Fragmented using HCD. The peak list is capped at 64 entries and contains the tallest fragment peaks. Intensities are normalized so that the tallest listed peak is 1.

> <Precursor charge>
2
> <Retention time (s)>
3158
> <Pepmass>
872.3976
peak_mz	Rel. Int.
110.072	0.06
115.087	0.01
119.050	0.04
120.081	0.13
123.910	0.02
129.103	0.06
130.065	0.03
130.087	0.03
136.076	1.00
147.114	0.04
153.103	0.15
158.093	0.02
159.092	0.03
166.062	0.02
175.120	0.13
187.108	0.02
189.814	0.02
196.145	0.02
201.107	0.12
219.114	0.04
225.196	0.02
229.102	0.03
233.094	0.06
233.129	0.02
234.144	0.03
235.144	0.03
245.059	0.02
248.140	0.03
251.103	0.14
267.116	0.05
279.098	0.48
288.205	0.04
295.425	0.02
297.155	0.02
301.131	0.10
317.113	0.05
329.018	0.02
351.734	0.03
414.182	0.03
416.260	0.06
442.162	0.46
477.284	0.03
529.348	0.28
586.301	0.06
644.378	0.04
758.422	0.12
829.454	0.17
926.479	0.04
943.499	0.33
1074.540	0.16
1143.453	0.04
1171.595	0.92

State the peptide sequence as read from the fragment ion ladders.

The precursor at m/z 872.3976 with charge 2+ has a neutral mass of 1742.781 Da.

We read the y series from the C-terminus, starting from water plus a proton (19.018):
y1 175.120: +156.102 = R
y2 288.205: +113.085 = L/I
y3 416.260: +128.055 = Q
y4 529.348: +113.088 = L/I
y5 644.378: +115.030 = D
y6 758.422: +114.044 = N
y7 829.454: +71.032 = A
y8 943.499: +114.045 = N
y9 1074.540: +131.041 = M
y10 1171.595: +97.055 = P
Subtract the last y ion from the whole peptide (MH+): 572.19 = unidentified residues

The b series goes from the N-terminus, and its starting value is a proton (1.007):
b2 279.098: +278.091 = tentatively D + Y, or F + M, or M + M(+15.99), order unknown
b3 442.162: +163.064 = Y

Between the cleavages of b 442.162 and y 1171.595, by the precursor mass: 131.04 = M

Result: <278.091>YMPMNANDLQLR, incomplete where a mass is shown. L = Leu or Ile.

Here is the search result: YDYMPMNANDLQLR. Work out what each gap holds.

Gap 278.091 -> YD (278.090)
Calculated mass 1742.776 Da; observed 1742.781 Da.

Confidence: almost certain, 99%
Peak annotations: 136.076 (immonium Y); 1171.595 (y10); 279.098 (b2); 442.162 (b3); 943.499 (y8); 529.348 (y4); 829.454 (y7); 1074.540 (y9); 251.103 (a2); 175.120 (y1); 201.107 (int(MP-CO)); 758.422 (y6); 586.301 (y10²⁺); 416.260 (y3); 926.479 (y8-NH3); 644.378 (y5); 288.205 (y2); 229.102 (int(MP)); 414.182 (int(PMNA)); 158.093 (y1-NH3)